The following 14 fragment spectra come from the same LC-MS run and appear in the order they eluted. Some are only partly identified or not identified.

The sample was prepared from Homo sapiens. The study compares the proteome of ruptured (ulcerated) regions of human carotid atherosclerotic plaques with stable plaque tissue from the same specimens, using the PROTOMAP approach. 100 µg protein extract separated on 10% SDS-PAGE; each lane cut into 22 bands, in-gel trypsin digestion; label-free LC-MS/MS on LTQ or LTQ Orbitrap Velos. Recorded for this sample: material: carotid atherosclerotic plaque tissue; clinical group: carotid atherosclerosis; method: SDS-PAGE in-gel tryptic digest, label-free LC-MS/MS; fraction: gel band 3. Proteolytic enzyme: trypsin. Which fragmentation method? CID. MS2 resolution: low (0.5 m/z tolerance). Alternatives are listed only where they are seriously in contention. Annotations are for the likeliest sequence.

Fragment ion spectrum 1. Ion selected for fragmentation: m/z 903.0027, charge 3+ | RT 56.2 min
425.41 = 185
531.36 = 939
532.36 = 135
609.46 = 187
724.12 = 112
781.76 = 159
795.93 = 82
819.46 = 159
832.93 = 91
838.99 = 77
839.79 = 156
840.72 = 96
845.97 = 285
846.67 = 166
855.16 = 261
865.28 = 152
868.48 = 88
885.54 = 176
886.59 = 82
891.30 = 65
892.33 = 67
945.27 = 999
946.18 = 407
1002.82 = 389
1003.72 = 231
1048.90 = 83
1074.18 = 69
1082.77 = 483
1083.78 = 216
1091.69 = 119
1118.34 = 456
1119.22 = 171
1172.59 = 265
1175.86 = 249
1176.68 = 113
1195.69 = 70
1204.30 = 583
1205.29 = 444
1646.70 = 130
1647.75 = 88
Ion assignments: 425.41 y6(2+); 531.36 y8(2+) +PD; 609.46 y10(2+) +GV; 724.12 y12(2+) +ND; 781.76 y13(2+) +D; 838.99 y14(2+) +D; 945.27 y16(2+) +PD; 1002.82 y17(2+) +D; 1082.77 y18(2+) +C[Carbamidomethyl]; 1118.34 y19(2+) +A; 1175.86 y20(2+) +D; 1204.30 y21(2+) +G; 845.97 y22(3+) +Q; 819.46 b8; 1646.70 b16; 1647.75 b16 13C
Top hit: DGQGDAC[Carbamidomethyl]DPDDDNDGVPDDRDNC[Propionamide]R
Conf.: 0.65
Other contenders: anything else, 0.35

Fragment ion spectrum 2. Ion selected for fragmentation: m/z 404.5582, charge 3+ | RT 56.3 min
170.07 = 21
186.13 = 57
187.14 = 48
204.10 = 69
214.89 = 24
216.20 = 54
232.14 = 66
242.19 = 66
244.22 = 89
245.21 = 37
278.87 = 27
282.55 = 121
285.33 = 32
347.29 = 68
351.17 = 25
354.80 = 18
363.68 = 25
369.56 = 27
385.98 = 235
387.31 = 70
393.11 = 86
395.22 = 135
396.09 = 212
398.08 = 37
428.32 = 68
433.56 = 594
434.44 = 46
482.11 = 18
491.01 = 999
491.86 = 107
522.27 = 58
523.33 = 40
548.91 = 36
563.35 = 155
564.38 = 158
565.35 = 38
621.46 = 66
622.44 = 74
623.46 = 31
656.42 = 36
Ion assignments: 428.32 y4; 278.87 y5(2+) +K; 433.56 y8(2+) +PLV; 385.98 y10(3+) +C[Propionamide]D; 347.29 b3 +GC[Propionamide]D; 656.42 b6 +PLV; 393.11 b7(2+) +K; 204.10 a2; 491.01 y9(2+) or b9(2+)
Top hit: GC[Propionamide]DPLVKPVGR
Conf.: 0.40
Other contenders: anything else, 0.60

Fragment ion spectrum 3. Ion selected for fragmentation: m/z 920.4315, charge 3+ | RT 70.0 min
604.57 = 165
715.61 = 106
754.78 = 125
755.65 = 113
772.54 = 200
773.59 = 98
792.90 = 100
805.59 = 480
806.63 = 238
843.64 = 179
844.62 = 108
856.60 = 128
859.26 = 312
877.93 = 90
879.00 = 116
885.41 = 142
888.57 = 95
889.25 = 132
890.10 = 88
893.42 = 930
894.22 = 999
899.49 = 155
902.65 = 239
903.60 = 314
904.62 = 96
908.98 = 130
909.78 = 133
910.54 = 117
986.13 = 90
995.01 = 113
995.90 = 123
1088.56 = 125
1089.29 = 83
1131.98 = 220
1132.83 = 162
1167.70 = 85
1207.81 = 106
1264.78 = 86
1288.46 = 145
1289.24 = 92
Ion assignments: 604.57 y13(2+); 888.57 y19(2+); 1131.98 y24(2+); 877.93 y29(3+); 902.65 b20(2+); 893.42 b20-H2O(2+); 754.78 y16(2+) or y24(3+); 772.54 y8 or y25-H2O(3+); 1264.78 b28(2+) or y14
Top hit: QGPSGASGERGPP[Oxidation]GPM[Oxidation]GPPGLAGPP[Oxidation]GESGR
Conf.: 0.10
Other contenders: QGPSGASGERGPP[Oxidation]GPMGPP[Oxidation]GLAGPP[Oxidation]GESGR, 0.10; QGPSGASGERGPP[Oxidation]GP[Oxidation]MGPPGLAGPP[Oxidation]GESGR, 0.05; anything else, 0.75

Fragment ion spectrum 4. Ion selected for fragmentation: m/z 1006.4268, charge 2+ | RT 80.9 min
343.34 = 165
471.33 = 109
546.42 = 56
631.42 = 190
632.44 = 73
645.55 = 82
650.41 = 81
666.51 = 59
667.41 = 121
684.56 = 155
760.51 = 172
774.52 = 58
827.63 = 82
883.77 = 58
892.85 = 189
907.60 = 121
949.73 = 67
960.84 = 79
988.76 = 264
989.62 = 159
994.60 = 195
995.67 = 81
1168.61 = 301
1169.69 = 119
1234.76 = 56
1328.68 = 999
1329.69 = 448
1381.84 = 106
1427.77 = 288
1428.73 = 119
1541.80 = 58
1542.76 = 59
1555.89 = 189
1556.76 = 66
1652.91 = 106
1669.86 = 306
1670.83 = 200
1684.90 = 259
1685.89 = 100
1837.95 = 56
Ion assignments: 343.34 y3 +PAR; 471.33 y4 +Q; 631.42 y5 +C[Carbamidomethyl]; 760.51 y6 +E; 907.60 y7 +F; 994.60 y8 +S; 1168.61 y9 +C[Propionamide]; 1328.68 y10 +C[Carbamidomethyl]; 1427.77 y11 +V; 1555.89 y12 +Q; 1684.90 y13 +E; 892.85 y14(2+) +V; 949.73 y15(2+) +N; 684.56 b6; 1381.84 b11; 1541.80 b12 +C[Carbamidomethyl]; 1669.86 b13 +Q; 1837.95 b15 +PA; 883.77 y14-H2O(2+); 666.51 b6-H2O; 667.41 b6-NH3; 827.63 b7-NH3; 1234.76 b10-H2O; 1652.91 b13-NH3; 632.44 y5 13C; 995.67 y8 13C; 1169.69 y9 13C; 1329.69 y10 13C; 1428.73 y11 13C; 1542.76 b12 13C; 1556.76 y12 13C; 1670.83 b13 13C; 1685.89 y13 13C
Top hit: NNVEQVC[Carbamidomethyl]C[Propionamide]SFEC[Carbamidomethyl]QPAR
Conf.: 0.90
Other contenders: -
Calculated mass: 2010.8346 Da
Share of listed intensity explained: 88%
Protein: Collagen alpha-1(VI) chain (COL6A1, P12109)
Protein's organism: Homo sapiens

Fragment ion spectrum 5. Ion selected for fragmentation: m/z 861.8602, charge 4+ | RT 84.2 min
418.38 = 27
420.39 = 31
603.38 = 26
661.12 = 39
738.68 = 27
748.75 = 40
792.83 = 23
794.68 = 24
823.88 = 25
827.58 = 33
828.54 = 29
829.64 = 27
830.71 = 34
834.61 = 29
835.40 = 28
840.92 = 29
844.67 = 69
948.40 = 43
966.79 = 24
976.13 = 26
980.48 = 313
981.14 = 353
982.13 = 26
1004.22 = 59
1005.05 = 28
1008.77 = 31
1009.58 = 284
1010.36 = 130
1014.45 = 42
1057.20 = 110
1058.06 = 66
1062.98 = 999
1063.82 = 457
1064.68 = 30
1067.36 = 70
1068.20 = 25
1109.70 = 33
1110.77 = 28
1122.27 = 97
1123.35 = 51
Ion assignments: 948.40 y7; 1122.27 y18(2+); 980.48 y24(3+); 1009.58 y25(3+) +S; 661.12 b6; 1062.98 b18(2+)
Top hit: C[Carbamidomethyl]VC[Carbamidomethyl]SPGYQLHPSQAYC[Carbamidomethyl]TDDNE[Methyl]C[Carbamidomethyl]LRDPC[Carbamidomethyl]K
Conf.: 0.20
Other contenders: C[Carbamidomethyl]VC[Carbamidomethyl]SPGYQLHPSQAYC[Carbamidomethyl]TDD[Methyl]NEC[Carbamidomethyl]LRDPC[Carbamidomethyl]K, 0.05; C[Carbamidomethyl]VC[Carbamidomethyl]SPGYQLHPSQAYC[Carbamidomethyl]TD[Methyl]DNEC[Carbamidomethyl]LRDPC[Carbamidomethyl]K, 0.05; anything else, 0.70

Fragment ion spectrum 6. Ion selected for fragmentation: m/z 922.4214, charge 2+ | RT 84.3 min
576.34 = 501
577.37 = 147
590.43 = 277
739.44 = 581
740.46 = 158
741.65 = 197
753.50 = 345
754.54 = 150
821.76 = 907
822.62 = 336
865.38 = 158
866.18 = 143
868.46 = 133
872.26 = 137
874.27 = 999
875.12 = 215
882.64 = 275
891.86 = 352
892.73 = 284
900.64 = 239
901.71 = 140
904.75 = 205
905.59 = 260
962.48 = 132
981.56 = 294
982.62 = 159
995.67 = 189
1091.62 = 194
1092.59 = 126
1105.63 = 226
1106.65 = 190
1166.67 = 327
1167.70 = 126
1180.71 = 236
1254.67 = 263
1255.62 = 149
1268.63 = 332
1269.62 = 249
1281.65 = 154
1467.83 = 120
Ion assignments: 576.34 y5; 739.44 y6 +Y; 882.64 y7 +E[Methyl]; 995.67 y8 +L; 1180.71 y10 +GK; 741.65 y12(2+) +WD; 821.76 y13(2+) +C[Carbamidomethyl]; 872.26 y14(2+) +T; 962.48 b8; 1105.63 b9 +E[Methyl]; 1268.63 b10 +Y; 577.37 y5 13C; 740.46 y6 13C; 1269.62 b10 13C
Top hit: TTC[Carbamidomethyl]WDGKLE[Methyl]YPTC[Carbamidomethyl]AK
Conf.: 0.65
Other contenders: TTC[Carbamidomethyl]WD[Methyl]GKLEYPTC[Carbamidomethyl]AK, 0.15; anything else, 0.20

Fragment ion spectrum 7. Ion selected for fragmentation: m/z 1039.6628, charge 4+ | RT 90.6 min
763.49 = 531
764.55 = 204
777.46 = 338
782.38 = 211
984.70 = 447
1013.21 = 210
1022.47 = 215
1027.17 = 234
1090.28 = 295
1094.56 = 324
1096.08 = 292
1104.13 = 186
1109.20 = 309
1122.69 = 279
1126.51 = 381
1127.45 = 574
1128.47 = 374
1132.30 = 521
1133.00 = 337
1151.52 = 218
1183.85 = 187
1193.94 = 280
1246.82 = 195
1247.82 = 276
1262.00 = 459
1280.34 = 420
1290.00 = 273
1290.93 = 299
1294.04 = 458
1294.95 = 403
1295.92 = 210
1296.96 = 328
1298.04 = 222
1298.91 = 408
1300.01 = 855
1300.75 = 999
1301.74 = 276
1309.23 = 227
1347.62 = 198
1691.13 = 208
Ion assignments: no ion series assigned
Top hit: no reliable match

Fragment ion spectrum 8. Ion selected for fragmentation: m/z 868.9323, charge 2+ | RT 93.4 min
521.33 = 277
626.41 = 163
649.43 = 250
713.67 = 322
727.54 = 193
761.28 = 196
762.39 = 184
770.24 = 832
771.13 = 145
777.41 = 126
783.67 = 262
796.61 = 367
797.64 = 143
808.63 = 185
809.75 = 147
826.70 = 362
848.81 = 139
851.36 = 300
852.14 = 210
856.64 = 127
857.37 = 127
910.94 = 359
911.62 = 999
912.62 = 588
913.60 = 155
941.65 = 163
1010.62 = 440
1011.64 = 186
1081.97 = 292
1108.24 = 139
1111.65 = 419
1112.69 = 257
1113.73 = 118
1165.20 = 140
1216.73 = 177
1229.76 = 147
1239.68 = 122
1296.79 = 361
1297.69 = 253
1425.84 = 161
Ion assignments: 521.33 y4; 649.43 y5 +Q; 796.61 y6 +F; 911.62 y7 +D; 1010.62 y8 +V; 1111.65 y9 +T; 1239.68 y10 +Q; 1296.79 y11 +G; 1425.84 y12 +E; 713.67 y12(2+); 770.24 y13(2+) +I; 626.41 b6; 727.54 b7 +T; 826.70 b8 +V; 941.65 b9 +D; 1216.73 b11 +FQ; 808.63 b8-H2O; 797.64 y6 13C; 912.62 y7 13C; 1011.64 y8 13C; 1112.69 y9 13C; 1297.69 y11 13C
Top hit: VVIEGQTVDFQC[Propionamide]EAK
Conf.: 0.70
Other contenders: anything else, 0.30

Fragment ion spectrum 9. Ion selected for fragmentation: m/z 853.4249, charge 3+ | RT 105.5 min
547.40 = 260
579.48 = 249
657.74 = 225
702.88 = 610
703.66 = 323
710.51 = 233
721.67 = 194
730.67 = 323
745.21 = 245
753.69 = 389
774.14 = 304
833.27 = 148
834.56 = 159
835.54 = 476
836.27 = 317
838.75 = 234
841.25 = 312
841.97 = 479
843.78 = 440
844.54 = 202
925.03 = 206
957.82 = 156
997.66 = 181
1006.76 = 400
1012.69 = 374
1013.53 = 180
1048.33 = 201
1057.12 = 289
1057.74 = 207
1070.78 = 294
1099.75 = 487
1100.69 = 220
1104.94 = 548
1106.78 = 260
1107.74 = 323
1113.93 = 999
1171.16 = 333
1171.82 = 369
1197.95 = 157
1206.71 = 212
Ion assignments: 547.40 y5; 710.51 y6 +Y; 838.75 y7 +Q; 1012.69 y8 +C[Propionamide]; 1099.75 y9 +S; 745.21 y13(2+); 957.82 b9; 1070.78 b10 +I; 579.48 b11(2+) +S; 730.67 b14(2+) +SSQ; 774.14 b15(2+) +S; 925.03 b17(2+) +C[Propionamide]Q; 1006.76 b18(2+) +Y; 1113.93 b20(2+) +TL; 1171.16 b21(2+) +D; 1206.71 b22(2+) +A; 721.67 b14-H2O(2+); 997.66 b18-H2O(2+); 1197.95 b22-H2O(2+); 657.74 b13-H2O(2+) or y11(2+); 1048.33 b19-H2O(2+) or y19-H2O(2+); 1057.12 y19(2+) or b19(2+); 1013.53 y8 13C; 1100.69 y9 13C
Top hit: GMTRPLSTLISSSQSC[Propionamide]QYTLDAK
Conf.: 0.90
Other contenders: -
Calculated mass: 2557.2516 Da
Share of listed intensity explained: 56%
Protein: Apolipoprotein B-100 (APOB, P04114)
Protein's organism: Homo sapiens

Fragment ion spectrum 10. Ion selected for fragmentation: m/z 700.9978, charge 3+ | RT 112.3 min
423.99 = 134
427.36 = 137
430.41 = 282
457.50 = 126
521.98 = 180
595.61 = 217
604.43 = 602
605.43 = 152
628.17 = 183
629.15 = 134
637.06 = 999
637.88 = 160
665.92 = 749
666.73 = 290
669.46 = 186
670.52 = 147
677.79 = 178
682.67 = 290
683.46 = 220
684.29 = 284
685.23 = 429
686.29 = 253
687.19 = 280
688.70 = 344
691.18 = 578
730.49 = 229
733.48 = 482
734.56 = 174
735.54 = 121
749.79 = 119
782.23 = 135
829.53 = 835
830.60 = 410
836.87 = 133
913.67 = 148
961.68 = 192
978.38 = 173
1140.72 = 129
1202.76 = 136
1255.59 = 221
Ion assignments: 430.41 y4; 604.43 y5 +C[Propionamide]; 733.48 y6 +E; 423.99 y7(2+) +L; 961.68 y8 +D; 637.06 y11(2+) +PDV; 730.49 b7; 829.53 b8 +V; 1140.72 b11 +PDV; 685.23 b13(2+) +DL; 749.79 b14(2+) +E; 836.87 b15(2+) +C[Propionamide]; 978.38 b18(2+) +PDA; 605.43 y5 13C; 734.56 y6 13C; 830.60 b8 13C
Top hit: GPFVEAEVPDVDLEC[Propionamide]PDAK
Conf.: 0.40
Other contenders: anything else, 0.60

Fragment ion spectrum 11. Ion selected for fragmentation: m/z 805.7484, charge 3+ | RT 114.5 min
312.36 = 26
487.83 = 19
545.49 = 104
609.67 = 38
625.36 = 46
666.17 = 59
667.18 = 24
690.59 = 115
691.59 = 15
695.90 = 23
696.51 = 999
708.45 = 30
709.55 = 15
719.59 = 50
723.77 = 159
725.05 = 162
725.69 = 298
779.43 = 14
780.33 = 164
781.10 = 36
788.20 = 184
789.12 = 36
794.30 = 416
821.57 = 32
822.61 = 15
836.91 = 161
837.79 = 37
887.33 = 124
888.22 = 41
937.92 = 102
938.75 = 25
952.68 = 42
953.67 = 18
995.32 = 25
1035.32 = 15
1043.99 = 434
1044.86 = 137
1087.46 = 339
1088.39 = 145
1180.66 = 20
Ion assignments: 609.67 y10(2+); 666.17 y11(2+) +L; 723.77 y12(2+) +D; 780.33 y13(2+) +L; 836.91 y14(2+) +L; 887.33 y15(2+) +T; 937.92 y16(2+) +T; 995.32 y17(2+) +D; 1043.99 y18(2+) +P; 696.51 y18(3+); 1087.46 y19(2+) +S; 725.05 y19(3+); 545.49 y4 or y9(2+)
Top hit: EISPDTTLLDLQN[Deamidated]NDISELRK
Conf.: 0.45
Other contenders: EISPDTTLLDLQ[Deamidated]NNDISELRK, 0.30; EISPDTTLLDLQNN[Deamidated]DISELRK, 0.15
Protein: Biglycan (BGN, P21810)
Protein's organism: Homo sapiens

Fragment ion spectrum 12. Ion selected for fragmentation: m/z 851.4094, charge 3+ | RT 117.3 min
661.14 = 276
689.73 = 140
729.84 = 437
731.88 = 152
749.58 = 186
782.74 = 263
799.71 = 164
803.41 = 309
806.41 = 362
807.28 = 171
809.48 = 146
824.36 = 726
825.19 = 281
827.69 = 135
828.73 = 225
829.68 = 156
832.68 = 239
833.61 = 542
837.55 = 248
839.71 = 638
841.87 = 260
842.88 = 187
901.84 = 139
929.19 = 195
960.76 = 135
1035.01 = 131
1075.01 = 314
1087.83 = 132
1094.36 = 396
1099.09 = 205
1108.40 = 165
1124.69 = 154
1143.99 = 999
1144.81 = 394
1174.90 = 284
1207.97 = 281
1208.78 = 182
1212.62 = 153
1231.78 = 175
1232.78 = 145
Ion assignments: 828.73 y15(2+); 1035.01 y19(2+); 1108.40 y20(2+) +F; 1143.99 y21(2+) +A; 1207.97 y22(2+) +Q; 661.14 b12(2+); 689.73 b13(2+) +G; 782.74 b14(2+) +W; 1075.01 b19(2+); 1174.90 b21(2+) +AE
Top hit: HQAFVAELASHEGWLEN[Deamidated]IDAEGK
Conf.: 0.40
Other contenders: anything else, 0.60

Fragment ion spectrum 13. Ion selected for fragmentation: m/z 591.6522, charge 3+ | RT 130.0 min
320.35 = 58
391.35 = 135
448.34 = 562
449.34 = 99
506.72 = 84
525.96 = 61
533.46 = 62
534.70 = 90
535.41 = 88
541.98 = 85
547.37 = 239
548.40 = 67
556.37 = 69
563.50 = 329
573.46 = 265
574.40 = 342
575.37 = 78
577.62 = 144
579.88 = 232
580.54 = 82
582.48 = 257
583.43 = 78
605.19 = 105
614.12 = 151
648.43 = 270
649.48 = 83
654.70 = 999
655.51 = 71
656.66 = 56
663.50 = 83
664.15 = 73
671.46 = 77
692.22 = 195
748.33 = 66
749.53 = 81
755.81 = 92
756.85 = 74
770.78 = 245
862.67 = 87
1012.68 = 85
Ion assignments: 391.35 y3 +ESR; 448.34 y4 +G; 547.37 y5 +V; 648.43 y6 +T; 671.46 b6; 1012.68 b9 +IDL; 506.72 b9(2+); 563.50 b10(2+) +L; 614.12 b11(2+) +T; 663.50 b12(2+) +V; 692.22 b13(2+) +G; 654.70 b12-H2O(2+); 449.34 y4 13C; 548.40 y5 13C; 649.48 y6 13C
Top hit: SQDLQVIDLLTVGESR
Conf.: 0.90
Other contenders: -
Calculated mass: 1771.9316 Da
Share of listed intensity explained: 54%
Protein: Thrombospondin-3 (THBS3, P49746)
Protein's organism: Homo sapiens

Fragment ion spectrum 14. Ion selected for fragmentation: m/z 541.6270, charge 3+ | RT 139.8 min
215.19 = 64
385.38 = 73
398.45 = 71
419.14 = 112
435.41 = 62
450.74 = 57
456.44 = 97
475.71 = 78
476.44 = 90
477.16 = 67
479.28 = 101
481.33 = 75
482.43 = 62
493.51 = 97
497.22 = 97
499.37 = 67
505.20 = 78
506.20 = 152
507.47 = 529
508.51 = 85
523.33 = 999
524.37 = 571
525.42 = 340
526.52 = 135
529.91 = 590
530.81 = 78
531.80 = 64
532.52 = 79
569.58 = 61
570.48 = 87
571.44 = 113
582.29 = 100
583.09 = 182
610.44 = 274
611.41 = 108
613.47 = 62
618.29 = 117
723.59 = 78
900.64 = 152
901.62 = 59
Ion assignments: 523.33 y4; 610.44 y5 +S; 723.59 y6 +L; 419.14 y7(2+) +L; 571.44 y9(2+) +MC[Propionamide]; 613.47 b6; 900.64 b8 +C[Propionamide]L; 450.74 b8(2+); 507.47 b9(2+) +L; 385.38 b7-H2O(2+); 506.20 y8(2+) or y4-NH3; 611.41 y5 13C; 901.62 b8 13C
Top hit: LGPTLMC[Propionamide]LLSTQFK
Conf.: 0.40
Other contenders: anything else, 0.60